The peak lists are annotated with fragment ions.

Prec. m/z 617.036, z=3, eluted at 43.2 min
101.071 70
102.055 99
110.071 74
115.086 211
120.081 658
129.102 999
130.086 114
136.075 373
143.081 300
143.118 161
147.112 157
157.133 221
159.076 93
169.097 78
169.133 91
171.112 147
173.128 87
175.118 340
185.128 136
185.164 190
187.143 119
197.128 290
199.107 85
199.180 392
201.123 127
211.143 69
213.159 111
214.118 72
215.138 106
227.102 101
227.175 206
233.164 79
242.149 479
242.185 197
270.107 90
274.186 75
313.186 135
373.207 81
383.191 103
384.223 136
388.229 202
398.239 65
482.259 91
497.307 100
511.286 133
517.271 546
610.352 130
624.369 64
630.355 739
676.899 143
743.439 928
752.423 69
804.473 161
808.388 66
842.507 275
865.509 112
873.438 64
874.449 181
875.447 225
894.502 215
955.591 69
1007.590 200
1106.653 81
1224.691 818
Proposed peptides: no reliable match

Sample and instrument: Organism of origin: Homo sapiens. Sample details: material: ancient dental calculus. enzyme=trypsin.